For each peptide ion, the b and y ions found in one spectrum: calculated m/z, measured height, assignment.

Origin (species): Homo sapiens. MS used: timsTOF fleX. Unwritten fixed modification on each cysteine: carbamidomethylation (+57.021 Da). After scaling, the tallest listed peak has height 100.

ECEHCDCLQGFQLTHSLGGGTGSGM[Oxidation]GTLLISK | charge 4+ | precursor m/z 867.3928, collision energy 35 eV
347.229 62 y3
460.313 66 y4
540.292 72 y11^2
552.681 78 b8^2
573.397 69 y5
616.710 91 b9^2
619.326 70 y13^2
645.221 100 b10^2
676.348 66 y15^2
731.466 51 y7
839.326 50 b13^2
878.502 80 y8
935.523 42 y9
1022.555 9 y10
1079.577 55 y11
1086.948 45 b18^2
1118.076 57 y23^2
1143.970 88 b20^2
1266.521 48 b23^2

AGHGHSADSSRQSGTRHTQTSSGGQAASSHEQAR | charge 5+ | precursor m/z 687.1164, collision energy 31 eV
547.237 77 b6
640.316 64 y5
727.348 61 y6
733.301 45 b8
814.380 77 y7
885.417 27 y8
920.420 60 y18^2
1238.557 100 b25^2

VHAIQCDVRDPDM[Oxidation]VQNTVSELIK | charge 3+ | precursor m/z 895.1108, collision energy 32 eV
421.256 73 b4
549.314 75 b5
639.342 100 y11^2
703.828 65 b12^2
789.472 34 y7
824.372 27 b7
880.946 76 y15^2
890.909 10 b15^2
923.440 61 b8
1031.573 30 y9
1068.009 51 y18^2
1091.504 39 b19^2
1156.026 53 b20^2
1188.580 69 y20^2
1224.099 95 y21^2

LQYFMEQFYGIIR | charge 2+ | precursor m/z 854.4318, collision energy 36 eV
288.203 15 y2
458.309 100 y4
552.282 76 b4
621.372 70 y5
768.440 18 y6
812.365 63 b6
896.499 30 y7
1025.542 73 y8
1087.492 36 b8
1156.582 55 y9
1307.577 58 b10

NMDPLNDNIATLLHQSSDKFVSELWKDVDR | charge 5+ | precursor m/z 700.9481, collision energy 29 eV
246.091 45 b2
361.118 37 b3
504.241 20 y4
571.254 23 b5
632.336 43 y5
800.324 8 b7
818.416 42 y6
845.914 100 b15^2
905.952 54 y15^2
914.367 53 b8
1095.053 40 y18^2
1147.574 50 y9
1237.637 43 y21^2
1393.711 44 y11

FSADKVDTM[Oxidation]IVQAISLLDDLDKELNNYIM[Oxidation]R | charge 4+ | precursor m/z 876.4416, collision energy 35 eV
235.108 48 b2
435.238 38 y3
506.226 63 b9^2
562.768 38 b10^2
598.302 18 y4
598.808 29 y9^2
612.302 64 b11^2
648.335 22 b6
676.332 87 b12^2
711.850 66 b13^2
712.345 55 y5
712.864 72 y11^2
763.362 32 b7
768.392 38 b14^2
770.377 39 y12^2
811.908 59 b15^2
826.388 44 y6
827.891 76 y13^2
864.410 16 b8
884.433 64 y14^2
924.992 67 b17^2
939.472 8 y7
940.975 96 y15^2
984.491 81 y16^2
1011.445 58 b9
1041.033 100 y17^2
1068.514 8 y8
1076.551 50 y18^2
1124.529 44 b10
1140.581 74 y19^2
1190.115 45 y20^2
1218.122 65 b22^2
1223.598 32 b11
1246.657 18 y21^2

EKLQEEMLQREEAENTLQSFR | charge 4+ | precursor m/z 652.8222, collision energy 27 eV
258.145 21 b2
322.187 24 y2
371.229 14 b3
409.219 100 y3
537.278 45 y4
628.330 36 b5
650.362 27 y5
751.410 11 y6
757.373 11 b6
888.413 19 b7
929.436 13 b15^2
979.960 47 b16^2

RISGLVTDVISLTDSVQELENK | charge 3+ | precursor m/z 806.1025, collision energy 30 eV
261.156 33 y2
364.227 66 b7^2
390.198 100 y3
421.740 48 b8^2
471.274 77 b9^2
503.282 12 y4
527.330 33 b5
571.332 47 b11^2
626.398 25 b6
627.874 47 b12^2
632.325 55 y5
678.398 58 b13^2
681.841 27 y12^2
760.384 35 y6
779.428 46 b15^2
787.917 66 y14^2
842.473 55 b8
859.452 64 y7
892.991 45 b17^2
941.541 27 b9
946.484 24 y8
957.513 58 b18^2
1014.055 52 b19^2
1054.625 9 b10
1061.511 31 y9
1078.576 31 b20^2
1162.559 20 y10
1362.675 17 y12
1475.759 28 y13